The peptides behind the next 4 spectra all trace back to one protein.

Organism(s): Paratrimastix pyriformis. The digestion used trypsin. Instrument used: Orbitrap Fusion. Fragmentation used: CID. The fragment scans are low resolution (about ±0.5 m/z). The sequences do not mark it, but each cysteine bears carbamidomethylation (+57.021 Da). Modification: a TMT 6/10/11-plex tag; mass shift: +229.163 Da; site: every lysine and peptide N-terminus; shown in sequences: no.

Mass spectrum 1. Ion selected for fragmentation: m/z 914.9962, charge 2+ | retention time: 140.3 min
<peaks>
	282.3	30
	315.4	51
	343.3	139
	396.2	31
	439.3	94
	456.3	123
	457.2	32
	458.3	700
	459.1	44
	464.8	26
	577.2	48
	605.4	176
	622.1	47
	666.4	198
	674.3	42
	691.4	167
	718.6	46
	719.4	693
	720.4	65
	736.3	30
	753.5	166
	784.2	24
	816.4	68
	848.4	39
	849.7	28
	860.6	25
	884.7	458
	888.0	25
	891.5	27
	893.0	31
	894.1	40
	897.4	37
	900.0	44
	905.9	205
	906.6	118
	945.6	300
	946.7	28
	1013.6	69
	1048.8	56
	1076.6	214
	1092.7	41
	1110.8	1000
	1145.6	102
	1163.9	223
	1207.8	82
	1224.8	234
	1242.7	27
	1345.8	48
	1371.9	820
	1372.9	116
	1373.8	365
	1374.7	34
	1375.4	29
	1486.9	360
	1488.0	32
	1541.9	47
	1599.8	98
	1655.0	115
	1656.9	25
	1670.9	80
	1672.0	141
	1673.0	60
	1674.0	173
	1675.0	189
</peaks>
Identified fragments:
- 1110.8: y10
- 1371.9: y12
- 458.3: b2
- 719.4: b4
- 884.7: y8
- 1373.8: b10
- 1486.9: y13
- 945.6: b6
- 1224.8: y11
- 1163.9: b8
- 1076.6: b7
- 905.9: parent-H2O²⁺
- 666.4: y6
- 605.4: b3
- 691.4: a4
- 753.5: y7
- 343.3: b1
- 456.3: y4
- 1372.9: y12+i
- 1655.0: b13
- 1145.6: b8-H2O
- 439.3: y4-NH3
- 1207.8: y11-NH3
- 1013.6: y9
- 816.4: b5
- 720.4: b4+i
- 315.4: a1
- 1345.8: a10
- 1541.9: b12
- 459.1: b2+i
- 1092.7: y10-H2O
- 1374.7: b10+i
- 457.2: y4+i
- 1488.0: y13+i
- 946.7: b6+i
- 1242.7: b9-H2O
Likeliest peptide: LDFNPEMSPLPALR
Match confidence: 0.99
Runners-up: n/a

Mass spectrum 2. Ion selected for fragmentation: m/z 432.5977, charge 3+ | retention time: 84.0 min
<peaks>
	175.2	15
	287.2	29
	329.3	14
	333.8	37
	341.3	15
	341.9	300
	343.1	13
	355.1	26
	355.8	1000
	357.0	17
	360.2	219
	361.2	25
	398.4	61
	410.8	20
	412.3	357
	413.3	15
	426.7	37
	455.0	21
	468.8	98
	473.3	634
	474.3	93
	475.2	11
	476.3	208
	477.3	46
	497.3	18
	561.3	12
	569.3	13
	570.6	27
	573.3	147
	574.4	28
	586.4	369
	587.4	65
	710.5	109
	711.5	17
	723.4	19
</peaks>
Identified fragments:
- 355.8: b4²⁺
- 473.3: y4
- 586.4: y5
- 412.3: b5²⁺
- 360.2: y3
- 476.3: b2
- 573.3: b3
- 710.5: b4
- 468.8: b6²⁺
- 474.3: y4+i
- 587.4: y5+i
- 477.3: b2+i
- 426.7: parent-H2O³⁺
- 287.2: b3²⁺
- 574.4: b3+i
- 361.2: y3+i
- 723.4: y6
- 711.5: b4+i
Likeliest peptide: VFPHILGQR
Match confidence: 0.99
Runners-up: n/a

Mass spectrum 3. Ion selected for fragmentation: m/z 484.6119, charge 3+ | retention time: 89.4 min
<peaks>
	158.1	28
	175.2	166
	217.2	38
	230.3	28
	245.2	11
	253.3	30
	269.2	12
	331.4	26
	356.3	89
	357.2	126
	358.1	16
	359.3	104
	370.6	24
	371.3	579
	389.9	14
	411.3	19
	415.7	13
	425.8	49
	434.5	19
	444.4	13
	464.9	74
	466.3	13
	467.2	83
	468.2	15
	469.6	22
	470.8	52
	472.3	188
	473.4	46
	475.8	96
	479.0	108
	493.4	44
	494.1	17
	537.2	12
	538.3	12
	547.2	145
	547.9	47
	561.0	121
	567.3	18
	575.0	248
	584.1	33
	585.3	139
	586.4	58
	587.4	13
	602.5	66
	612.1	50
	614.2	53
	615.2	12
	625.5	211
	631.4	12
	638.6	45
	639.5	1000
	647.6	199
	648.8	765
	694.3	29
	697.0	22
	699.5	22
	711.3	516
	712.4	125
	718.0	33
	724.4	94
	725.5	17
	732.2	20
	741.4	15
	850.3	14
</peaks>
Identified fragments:
- 639.5: b8²⁺
- 371.3: b4²⁺
- 711.3: y5
- 575.0: b7²⁺
- 472.3: b2
- 175.2: y1
- 547.2: y8²⁺
- 585.3: b3
- 712.4: y5+i
- 479.0: parent-H2O³⁺
- 359.3: b1
- 724.4: b4-NH3
- 356.3: y5²⁺
- 467.2: y3
- 586.4: b3+i
- 614.2: y4
- 473.4: b2+i
- 493.4: b6²⁺
- 694.3: y5-NH3
- 158.1: y1-NH3
- 725.5: b4-NH3+i
- 468.2: y3+i
- 741.4: b4
- 615.2: y4+i
Likeliest peptide: ELLRPFYER
Match confidence: 0.99
Runners-up: n/a

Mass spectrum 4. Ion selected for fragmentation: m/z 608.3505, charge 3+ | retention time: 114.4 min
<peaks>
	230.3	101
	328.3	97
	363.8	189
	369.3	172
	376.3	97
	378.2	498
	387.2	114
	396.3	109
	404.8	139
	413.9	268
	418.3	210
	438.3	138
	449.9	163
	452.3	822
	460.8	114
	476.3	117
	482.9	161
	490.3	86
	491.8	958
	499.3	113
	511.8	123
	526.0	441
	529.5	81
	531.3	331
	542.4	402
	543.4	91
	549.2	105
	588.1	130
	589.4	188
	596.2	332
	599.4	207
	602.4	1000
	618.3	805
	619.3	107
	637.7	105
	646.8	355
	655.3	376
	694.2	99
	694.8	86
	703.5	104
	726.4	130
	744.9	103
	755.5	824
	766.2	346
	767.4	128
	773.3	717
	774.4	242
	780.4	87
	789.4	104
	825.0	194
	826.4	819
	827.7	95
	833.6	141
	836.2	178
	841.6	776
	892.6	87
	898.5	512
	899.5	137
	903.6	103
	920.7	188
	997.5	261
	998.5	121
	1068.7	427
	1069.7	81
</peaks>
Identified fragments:
- 602.4: parent-H2O³⁺
- 491.8: y10²⁺
- 755.5: y7
- 826.4: y8
- 618.3: y6
- 841.6: b6
- 898.5: b7
- 378.2: y7²⁺
- 526.0: b9-H2O²⁺
- 1068.7: b9
- 542.4: b3
- 655.3: b4
- 646.8: b11²⁺
- 531.3: y5
- 413.9: y8²⁺
- 997.5: b8
- 418.3: y4
- 825.0: b15²⁺
- 899.5: b7+i
- 726.4: b5
- 998.5: b8+i
- 499.3: b8²⁺
- 396.3: b2-H2O
- 619.3: y6+i
- 549.2: y11²⁺
- 703.5: b12²⁺
- 789.4: b14²⁺
- 328.3: y10³⁺ or b4²⁺
- 543.4: b3+i
- 490.3: b8-H2O²⁺
- 1069.7: b9+i
Likeliest peptide: LAQIADGVAHSLTAAR
Match confidence: 0.99
Runners-up: n/a

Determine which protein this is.
Uncharacterized protein (PAPYR_4690, A0ABQ8UJJ0).

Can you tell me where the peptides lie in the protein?
VFPHILGQR (96-104), ELLRPFYER (340-348), LDFNPEMSPLPALR (461-474), LAQIADGVAHSLTAAR (477-492).

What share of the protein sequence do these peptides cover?
That is 48 of 694 residues, so 7%.